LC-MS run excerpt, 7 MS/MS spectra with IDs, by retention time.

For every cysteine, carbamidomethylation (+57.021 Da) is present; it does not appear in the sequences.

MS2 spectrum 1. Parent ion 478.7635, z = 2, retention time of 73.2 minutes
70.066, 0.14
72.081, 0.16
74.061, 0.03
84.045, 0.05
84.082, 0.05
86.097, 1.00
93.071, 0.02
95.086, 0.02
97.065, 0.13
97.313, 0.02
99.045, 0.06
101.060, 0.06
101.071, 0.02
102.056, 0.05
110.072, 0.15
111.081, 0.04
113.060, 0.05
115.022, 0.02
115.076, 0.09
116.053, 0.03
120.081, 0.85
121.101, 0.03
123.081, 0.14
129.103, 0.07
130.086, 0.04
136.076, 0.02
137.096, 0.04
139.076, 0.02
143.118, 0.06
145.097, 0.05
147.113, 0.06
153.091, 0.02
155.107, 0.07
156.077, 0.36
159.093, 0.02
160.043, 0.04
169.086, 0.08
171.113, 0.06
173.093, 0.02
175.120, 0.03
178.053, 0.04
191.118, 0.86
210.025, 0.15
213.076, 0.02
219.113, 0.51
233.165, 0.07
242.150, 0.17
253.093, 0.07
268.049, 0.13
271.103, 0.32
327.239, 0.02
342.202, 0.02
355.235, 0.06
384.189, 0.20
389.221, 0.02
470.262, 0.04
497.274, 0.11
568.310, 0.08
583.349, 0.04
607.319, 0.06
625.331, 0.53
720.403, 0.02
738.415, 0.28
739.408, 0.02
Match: AFLGALLDH, high, 99%
Error: -0.3 ppm
Peak labels: L/I immonium (86.097), a2 (191.118), F immonium (120.081), y6 (625.331), b2 (219.113), y1 (156.077), y2 (271.103), y7 (738.415), y3 (384.189), internal-LGA (242.150), H immonium (110.072), y4 (497.274), y5 (568.310), y2-H2O (253.093), internal-LG-CO (143.118), internal-LGAL (355.235), y6-H2O (607.319), internal-LG (171.113), y7-H2O (720.403), internal-LLD (342.202), b4 (389.221)

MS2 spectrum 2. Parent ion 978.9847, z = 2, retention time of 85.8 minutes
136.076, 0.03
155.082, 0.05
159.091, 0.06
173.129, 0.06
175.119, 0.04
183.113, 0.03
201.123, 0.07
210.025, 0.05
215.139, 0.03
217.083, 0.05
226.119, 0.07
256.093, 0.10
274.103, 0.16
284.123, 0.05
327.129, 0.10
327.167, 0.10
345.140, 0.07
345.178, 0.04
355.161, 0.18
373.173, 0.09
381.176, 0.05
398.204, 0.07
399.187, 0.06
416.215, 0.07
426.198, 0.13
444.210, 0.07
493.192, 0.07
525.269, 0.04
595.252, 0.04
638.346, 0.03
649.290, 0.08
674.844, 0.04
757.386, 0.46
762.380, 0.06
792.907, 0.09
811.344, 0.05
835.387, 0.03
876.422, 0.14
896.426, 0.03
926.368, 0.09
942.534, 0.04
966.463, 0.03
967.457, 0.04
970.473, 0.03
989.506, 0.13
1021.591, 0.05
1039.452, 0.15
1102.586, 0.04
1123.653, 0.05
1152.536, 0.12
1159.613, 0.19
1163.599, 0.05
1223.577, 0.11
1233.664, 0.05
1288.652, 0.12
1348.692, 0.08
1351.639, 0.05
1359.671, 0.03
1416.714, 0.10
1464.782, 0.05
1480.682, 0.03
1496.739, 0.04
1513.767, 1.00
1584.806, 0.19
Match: GDTVAPGAEGLLNLRPDDF, high, 99%
Error: -2.1 ppm
Peak labels: y14 (1513.767), y14²⁺ (757.386), y15 (1584.806), y10 (1159.613), b4-H2O (355.161), b3 (274.103), y7 (876.422), y8 (989.506), b5-H2O (426.198), y11 (1288.652), y13 (1416.714), b3-H2O (256.093), y15²⁺ (792.907), b4 (373.173), y5 (649.290), internal-TV (201.123), b5 (444.210), a5 (416.215), internal-APG (226.119), y4 (493.192), y6 (762.380), internal-TV-CO (173.129), b15 (1464.782), internal-PG (155.082), internal-DT (217.083), a4 (345.178), y14-NH3 (1496.739), internal-PGAEGL (525.269), y9 (1102.586), internal-TV-H2O (183.113), prec-NH3²⁺ (970.473)

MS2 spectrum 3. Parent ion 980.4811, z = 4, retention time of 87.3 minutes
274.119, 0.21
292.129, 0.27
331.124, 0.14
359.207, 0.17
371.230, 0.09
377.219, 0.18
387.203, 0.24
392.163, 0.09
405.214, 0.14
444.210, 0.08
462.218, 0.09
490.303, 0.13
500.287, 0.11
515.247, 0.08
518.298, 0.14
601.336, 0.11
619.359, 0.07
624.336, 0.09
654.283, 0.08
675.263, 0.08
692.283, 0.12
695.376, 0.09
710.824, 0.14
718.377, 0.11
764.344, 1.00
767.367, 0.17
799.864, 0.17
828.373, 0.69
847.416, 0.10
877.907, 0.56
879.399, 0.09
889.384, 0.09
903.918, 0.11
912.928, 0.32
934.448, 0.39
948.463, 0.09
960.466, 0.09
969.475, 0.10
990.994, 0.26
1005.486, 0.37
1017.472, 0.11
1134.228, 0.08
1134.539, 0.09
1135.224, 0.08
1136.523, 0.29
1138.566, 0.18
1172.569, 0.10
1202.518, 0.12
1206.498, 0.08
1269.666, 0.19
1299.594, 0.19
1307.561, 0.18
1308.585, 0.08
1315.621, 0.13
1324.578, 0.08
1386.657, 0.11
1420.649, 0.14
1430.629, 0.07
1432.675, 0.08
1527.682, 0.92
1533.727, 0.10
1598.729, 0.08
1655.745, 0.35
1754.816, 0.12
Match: FGSILTTTDIDKDSNTDILLVGAPMYMGTEKEEQGK selected as M+1, fairly high, 90%
Peak labels: y13²⁺ (764.344), y13 (1527.682), y15²⁺ (828.373), y16²⁺ (877.907), y17²⁺ (934.448), y9 (1005.486), y15 (1655.745), b17²⁺ (912.928), y10 (1136.523), b3 (292.129), y18²⁺ (990.994), b4-H2O (387.203), b3-H2O (274.119), y11 (1299.594), a4 (377.219), y14²⁺ (799.864), b4 (405.214), internal-NTD (331.124), b5 (518.298), a5 (490.303), y16 (1754.816), b6-H2O (601.336), y6 (718.377), b5-H2O (500.287), b17-H2O²⁺ (903.918), y7 (847.416), b18²⁺ (969.475), y8 (948.463), internal-GSIL (371.230), internal-PMY (392.163), b18-H2O²⁺ (960.466), internal-KEEQ (515.247), y4-NH3 (444.210), y14 (1598.729), y12 (1430.629)

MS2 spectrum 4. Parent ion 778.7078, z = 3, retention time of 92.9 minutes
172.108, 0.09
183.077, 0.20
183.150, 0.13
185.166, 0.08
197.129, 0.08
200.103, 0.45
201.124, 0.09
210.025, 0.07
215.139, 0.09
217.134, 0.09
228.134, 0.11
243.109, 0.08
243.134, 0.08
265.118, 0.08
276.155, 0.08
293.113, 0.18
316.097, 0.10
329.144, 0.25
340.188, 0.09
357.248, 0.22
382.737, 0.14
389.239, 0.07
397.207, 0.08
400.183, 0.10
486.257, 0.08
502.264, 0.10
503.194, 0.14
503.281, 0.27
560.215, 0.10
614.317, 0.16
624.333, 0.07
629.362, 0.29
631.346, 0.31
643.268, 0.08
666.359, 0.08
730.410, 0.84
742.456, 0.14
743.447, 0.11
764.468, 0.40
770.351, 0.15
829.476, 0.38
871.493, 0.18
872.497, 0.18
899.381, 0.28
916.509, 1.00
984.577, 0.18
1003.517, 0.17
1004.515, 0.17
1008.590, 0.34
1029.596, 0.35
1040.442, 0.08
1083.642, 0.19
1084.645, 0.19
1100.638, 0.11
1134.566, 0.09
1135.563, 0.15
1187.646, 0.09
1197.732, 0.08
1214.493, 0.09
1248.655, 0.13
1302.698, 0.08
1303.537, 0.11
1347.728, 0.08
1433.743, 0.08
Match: QEACGPLEM(+15.99)DSALSVVQNLEK, fairly high, 90%
Error: +5.8 ppm
Peak labels: y8 (916.509), y6 (730.410), y7 (829.476), y9 (1029.596), y5 (631.346), y4 (503.281), b3 (329.144), y5-NH3 (614.317), y10 (1100.638), y11 (1187.646), internal-PLE (340.188), y12 (1302.698), internal-GPLE (397.207), y2 (276.155), y4-NH3 (486.257), y3 (389.239)

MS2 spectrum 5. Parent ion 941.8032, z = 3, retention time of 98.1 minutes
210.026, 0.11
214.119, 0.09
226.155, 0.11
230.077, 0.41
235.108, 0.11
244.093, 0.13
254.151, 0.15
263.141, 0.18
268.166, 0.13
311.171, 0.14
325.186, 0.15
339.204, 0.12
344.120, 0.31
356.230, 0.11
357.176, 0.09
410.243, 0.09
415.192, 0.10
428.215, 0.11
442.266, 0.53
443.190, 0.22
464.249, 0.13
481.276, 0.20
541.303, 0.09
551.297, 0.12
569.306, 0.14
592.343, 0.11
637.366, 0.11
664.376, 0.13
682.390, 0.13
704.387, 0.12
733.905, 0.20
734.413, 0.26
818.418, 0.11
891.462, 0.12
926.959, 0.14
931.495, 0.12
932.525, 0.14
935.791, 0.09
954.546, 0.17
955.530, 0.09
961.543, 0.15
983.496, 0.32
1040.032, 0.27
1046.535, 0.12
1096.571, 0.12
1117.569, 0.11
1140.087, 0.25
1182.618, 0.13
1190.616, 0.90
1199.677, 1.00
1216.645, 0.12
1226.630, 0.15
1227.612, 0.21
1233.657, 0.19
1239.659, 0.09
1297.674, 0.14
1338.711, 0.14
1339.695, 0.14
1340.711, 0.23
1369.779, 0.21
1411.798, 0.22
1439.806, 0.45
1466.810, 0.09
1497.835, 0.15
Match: NDNVTSLLNASSDKFVADLWKDVDR selected as M+1, fairly high, 90%
Peak labels: y21²⁺ (1190.616), b2 (230.077), y17²⁺ (983.496), b3 (344.120), y18²⁺ (1040.032), y20²⁺ (1140.087), b4 (443.190), y7 (931.495), y8 (1046.535), y19²⁺ (1096.571), y10 (1216.645), y9 (1117.569), y6 (818.418), a4 (415.192), prec-NH3³⁺ (935.791)

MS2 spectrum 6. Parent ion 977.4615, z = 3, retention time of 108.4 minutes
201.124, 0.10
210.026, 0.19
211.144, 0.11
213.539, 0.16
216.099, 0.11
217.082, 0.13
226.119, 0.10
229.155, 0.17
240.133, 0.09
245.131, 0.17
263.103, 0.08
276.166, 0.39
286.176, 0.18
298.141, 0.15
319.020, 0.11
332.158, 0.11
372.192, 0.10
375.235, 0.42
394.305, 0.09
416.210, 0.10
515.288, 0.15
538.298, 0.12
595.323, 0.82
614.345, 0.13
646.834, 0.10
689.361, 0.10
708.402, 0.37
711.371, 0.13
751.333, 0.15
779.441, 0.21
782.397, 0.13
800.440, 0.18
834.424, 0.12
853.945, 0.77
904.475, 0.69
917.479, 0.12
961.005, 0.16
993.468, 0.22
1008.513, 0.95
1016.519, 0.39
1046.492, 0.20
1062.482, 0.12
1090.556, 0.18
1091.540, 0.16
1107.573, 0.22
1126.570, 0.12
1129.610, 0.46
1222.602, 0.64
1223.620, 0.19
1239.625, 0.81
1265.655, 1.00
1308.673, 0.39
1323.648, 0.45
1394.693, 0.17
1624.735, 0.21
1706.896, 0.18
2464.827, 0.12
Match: TALASAVDAMDFIN(+0.98)DATDVNDALGYVTR, high, 98%
Error: -0.8 ppm
Peak labels: y9 (1008.513), y5 (595.323), y11 (1222.602), y12 (1323.648), y3 (375.235), y2 (276.166), y6 (708.402), y10 (1107.573), y15 (1624.735), y7 (779.441), b11 (1046.492), b3 (286.176), y10-NH3 (1090.556), y13 (1394.693), b6 (515.288), b7 (614.345), b8-H2O (711.371), internal-TD (217.082), b9-H2O (782.397), y4 (538.298), internal-VT (201.124), internal-DF (263.103)

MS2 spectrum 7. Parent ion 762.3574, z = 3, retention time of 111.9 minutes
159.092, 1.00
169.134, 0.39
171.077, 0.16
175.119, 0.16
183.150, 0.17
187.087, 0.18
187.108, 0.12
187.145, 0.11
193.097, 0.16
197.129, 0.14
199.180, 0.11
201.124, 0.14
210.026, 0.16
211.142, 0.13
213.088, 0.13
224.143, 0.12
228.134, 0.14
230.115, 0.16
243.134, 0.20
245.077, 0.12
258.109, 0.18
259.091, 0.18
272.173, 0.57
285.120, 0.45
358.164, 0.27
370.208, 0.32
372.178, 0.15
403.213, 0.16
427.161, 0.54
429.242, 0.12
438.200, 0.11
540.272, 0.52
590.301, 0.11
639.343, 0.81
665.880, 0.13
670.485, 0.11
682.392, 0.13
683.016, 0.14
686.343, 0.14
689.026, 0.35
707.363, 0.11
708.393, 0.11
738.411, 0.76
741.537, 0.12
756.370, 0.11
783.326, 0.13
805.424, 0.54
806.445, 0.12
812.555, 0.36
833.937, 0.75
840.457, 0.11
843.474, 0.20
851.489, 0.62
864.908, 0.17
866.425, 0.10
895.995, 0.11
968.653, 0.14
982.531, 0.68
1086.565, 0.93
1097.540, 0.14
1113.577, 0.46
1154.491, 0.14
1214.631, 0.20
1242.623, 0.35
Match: QEWLDELEEMMLVVHMPR, fairly high, 90%
Error: -8.2 ppm
Peak labels: W immonium (159.092), y5 (639.343), y6 (738.411), y8 (982.531), y7 (851.489), y2 (272.173), b3-NH3 (427.161), y4 (540.272), y9 (1113.577), y10 (1242.623), internal-LDE (358.164), internal-EL (243.134), b2 (258.109), y14²⁺ (864.908), y1 (175.119), a2 (230.115), y3 (403.213), internal-ELE (372.178), b9-H2O (1154.491), y11²⁺ (686.343), b6-H2O (783.326), internal-DE (245.077), prec-H2O³⁺ (756.370)

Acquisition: The sample originates from Homo sapiens. Sample details: material: lung tissue; clinical group: lung adenocarcinoma tumor; method: nanoLC-MS/MS, Q Exactive Plus, data-dependent, label-free. For these spectra the fragmentation method was HCD.